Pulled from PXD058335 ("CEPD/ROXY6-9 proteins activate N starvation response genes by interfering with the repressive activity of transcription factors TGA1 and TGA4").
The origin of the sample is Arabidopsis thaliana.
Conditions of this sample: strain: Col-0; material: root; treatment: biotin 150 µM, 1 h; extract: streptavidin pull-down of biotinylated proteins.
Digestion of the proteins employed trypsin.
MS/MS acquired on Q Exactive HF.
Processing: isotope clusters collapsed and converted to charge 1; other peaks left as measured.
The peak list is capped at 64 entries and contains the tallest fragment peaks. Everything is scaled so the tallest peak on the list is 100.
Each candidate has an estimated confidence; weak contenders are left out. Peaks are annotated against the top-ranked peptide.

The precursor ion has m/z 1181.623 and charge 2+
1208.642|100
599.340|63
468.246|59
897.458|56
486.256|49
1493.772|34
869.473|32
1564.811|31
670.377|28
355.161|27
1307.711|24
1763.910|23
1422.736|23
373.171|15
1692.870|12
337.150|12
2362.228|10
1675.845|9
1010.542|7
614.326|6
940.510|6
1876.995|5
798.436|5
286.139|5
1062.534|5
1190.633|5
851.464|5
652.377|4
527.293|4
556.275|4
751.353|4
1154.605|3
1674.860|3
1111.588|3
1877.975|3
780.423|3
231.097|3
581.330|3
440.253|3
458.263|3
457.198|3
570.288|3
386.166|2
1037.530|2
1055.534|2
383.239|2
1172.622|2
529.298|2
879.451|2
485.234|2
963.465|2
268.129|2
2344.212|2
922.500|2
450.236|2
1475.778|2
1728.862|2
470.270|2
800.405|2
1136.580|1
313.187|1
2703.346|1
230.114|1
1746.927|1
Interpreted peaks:
- 383.239: y3 +HVK
- 470.270: y4 +S
- 527.293: y5 +G
- 614.326: y6 +S
- 800.405: y7 +W
- 897.458: y8 +P
- 1010.542: y9 +L
- 1111.588: y10 +T
- 1208.642: y11 +P
- 1307.711: y12 +V
- 1422.736: y13 +D
- 1493.772: y14 +A
- 1564.811: y15 +A
- 1692.870: y16 +Q
- 1763.910: y17 +A
- 1876.995: y18 +I
- 286.139: b3 +(fo)-IGS
- 373.171: b4 +S
- 486.256: b5 +L
- 599.340: b6 +I
- 670.377: b7 +A
- 798.436: b8 +Q
- 869.473: b9 +A
- 940.510: b10 +A
- 1055.534: b11 +D
- 1154.605: b12 +V
- 879.451: y8-H2O
- 1190.633: y11-H2O
- 1674.860: y16-H2O
- 1675.845: y16-NH3
- 268.129: b3-H2O
- 355.161: b4-H2O
- 468.246: b5-H2O
- 581.330: b6-H2O
- 780.423: b8-H2O
- 851.464: b9-H2O
- 922.500: b10-H2O
- 1037.530: b11-H2O
- 458.263: a5
- 1172.622: precursor-H2O 2+
- 2362.228: precursor
- 313.187: int(IAQ)
- 386.166: int(QAAD)
Shortlist:
#1 (fo)-IGSSLIAQAADVPTLPWSGSHVK - 90%
PTMs: formylation on the N-terminus; Share of listed intensity explained: 92%; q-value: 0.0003; Precursor neutral mass: 2361.231 Da; Stretches of unproven order: I1-S3, H21-K23